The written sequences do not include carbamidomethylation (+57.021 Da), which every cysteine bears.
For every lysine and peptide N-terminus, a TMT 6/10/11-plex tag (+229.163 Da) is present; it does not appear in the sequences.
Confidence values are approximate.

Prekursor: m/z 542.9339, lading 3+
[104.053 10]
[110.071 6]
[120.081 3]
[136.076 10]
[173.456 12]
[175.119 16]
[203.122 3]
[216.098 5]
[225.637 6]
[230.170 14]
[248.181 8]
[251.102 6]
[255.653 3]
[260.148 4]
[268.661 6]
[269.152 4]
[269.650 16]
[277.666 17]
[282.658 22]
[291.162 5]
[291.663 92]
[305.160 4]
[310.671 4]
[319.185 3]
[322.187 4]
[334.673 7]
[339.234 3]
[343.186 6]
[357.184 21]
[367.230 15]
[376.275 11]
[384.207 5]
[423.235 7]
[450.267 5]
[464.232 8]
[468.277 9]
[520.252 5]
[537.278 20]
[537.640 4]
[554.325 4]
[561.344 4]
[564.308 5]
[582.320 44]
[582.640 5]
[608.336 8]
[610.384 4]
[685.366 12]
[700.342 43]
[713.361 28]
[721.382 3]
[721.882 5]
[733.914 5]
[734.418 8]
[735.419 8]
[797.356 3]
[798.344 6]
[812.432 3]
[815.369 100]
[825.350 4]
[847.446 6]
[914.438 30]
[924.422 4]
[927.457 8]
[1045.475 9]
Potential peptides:
- HTNMVDYNTFR (prob. 99%)
Mods: only the fixed ones; Error: -1.5 ppm; Stretches of unproven order: none
Peak assignments: 104.05 immonium M | 110.07 immonium H | 120.08 immonium F | 136.08 immonium Y | 175.12 y_1 | 216.10 internal TN | 225.64 b_2-H2O++ | 230.17 intact tag | 282.66 b_3-H2O++ | 291.66 b_3++ | 305.16 y_2-NH3 | 322.19 y_2 | 339.23 a_1 | 357.18 b_4++ | 367.23 b_1 | 423.24 y_3 | 450.27 b_2-H2O | 464.23 b_6++ | 468.28 b_2 | 520.25 y_4-NH3 | 537.28 y_4 | 554.33 a_3 | 564.31 b_3-H2O | 582.32 b_3 | 685.37 a_4 | 700.34 y_5 | 713.36 b_4 | 797.36 y_6-H2O | 798.34 y_6-NH3 | 812.43 b_5 | 815.37 y_6 | 914.44 y_7 | 927.46 b_6 | 1045.48 y_8

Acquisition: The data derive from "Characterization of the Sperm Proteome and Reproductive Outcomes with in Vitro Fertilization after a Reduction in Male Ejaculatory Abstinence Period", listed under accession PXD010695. The sample comes from Homo sapiens. Recorded for this sample: material: sperm from semen; clinical group: normal. Proteins were cut into peptides with trypsin. The fragmentation method was HCD, and the measurements were made on Orbitrap Fusion.